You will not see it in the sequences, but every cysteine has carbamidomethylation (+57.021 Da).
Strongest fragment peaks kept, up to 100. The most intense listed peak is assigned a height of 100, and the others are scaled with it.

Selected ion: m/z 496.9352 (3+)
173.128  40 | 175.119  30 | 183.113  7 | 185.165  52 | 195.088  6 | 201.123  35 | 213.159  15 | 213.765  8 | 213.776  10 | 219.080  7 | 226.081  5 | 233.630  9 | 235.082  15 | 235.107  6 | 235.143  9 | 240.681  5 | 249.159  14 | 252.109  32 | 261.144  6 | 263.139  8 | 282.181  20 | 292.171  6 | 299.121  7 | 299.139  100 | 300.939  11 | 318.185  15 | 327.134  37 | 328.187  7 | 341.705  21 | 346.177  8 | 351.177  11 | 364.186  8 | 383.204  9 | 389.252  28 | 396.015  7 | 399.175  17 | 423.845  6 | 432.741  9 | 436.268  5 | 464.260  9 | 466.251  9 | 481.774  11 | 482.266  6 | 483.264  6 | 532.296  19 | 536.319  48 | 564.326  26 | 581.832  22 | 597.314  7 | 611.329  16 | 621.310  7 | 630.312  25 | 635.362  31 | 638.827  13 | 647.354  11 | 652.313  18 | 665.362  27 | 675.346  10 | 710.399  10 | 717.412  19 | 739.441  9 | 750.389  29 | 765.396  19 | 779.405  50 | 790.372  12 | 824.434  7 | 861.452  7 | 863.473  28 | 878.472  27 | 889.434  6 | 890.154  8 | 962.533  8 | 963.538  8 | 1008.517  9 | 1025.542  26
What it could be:
* LVNHFVNEFK[+86.0368]R: 90%
PTMs: hydroxyisobutyrylation on K10
Observed mass: 1487.784 Da
Stretches of unproven order: L1-V2, N3-H4
Peaks accounted for: 175.119 -> y1, 185.165 -> a2, 213.159 -> b2, 351.177 -> int(VNH), 389.252 -> y2, 399.175 -> int(NHF), 436.268 -> a4, 464.260 -> b4, 536.319 -> y3, 611.329 -> b5, 630.312 -> y9-NH3^2, 638.827 -> y9^2, 647.354 -> y4-H2O, 665.362 -> y4, 710.399 -> b6, 779.405 -> y5, 824.434 -> b7, 861.452 -> y6-NH3, 878.472 -> y6, 1008.517 -> y7-NH3, 1025.542 -> y7

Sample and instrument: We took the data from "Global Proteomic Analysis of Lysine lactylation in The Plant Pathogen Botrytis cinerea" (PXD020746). The protease used was trypsin. Fragment spectra were generated by HCD and measured on Q Exactive HF.